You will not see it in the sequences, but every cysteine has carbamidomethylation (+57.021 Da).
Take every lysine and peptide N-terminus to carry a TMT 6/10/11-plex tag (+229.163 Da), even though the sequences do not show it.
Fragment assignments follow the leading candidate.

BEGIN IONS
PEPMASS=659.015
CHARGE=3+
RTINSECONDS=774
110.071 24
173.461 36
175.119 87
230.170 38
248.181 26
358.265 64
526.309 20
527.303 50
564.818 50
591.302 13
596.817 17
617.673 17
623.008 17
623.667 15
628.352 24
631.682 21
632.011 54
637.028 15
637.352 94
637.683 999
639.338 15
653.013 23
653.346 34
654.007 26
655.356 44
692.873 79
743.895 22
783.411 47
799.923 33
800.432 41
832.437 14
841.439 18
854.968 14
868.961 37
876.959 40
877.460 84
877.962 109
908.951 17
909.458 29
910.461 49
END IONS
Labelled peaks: y1 +R (175.119), y4 +TLH (526.309), y5 +E (655.356), y6 +Q (783.411), y8++ +KD (628.352), y9++ +E (692.873), y11++ +VD (799.923), b3 +M[Oxidation]VD (591.302), b6++ +EKD (596.817), b10++ (832.437), b3-CH4SO (527.303), p-CH4SO+++ (637.683), p-H2O+++ (653.013), p-NH3+++ (653.346), imm. H (110.071), tag ion (230.170)
Candidates, best first: {"M[Oxidation]VDEKDQETLHR": "99%"}
Modifications: oxidation on M1
Molecular formula: C77[13C]8H141N21[15N]2O28S
Matched intensity: 63%
Protein match: Dynein axonemal heavy chain 17 (DNAH17, Q9UFH2)
Location: 2696-2707
Organism: Homo sapiens
Precursor neutral mass: 1974.023 Da
Order taken from the database: V2-D3, K5-D6, T9-L10

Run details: Sample species: Homo sapiens. Conditions of this sample: material: sperm from semen; clinical group: normal. Proteins were subjected to digestion with trypsin. Acquired on Orbitrap Fusion with HCD.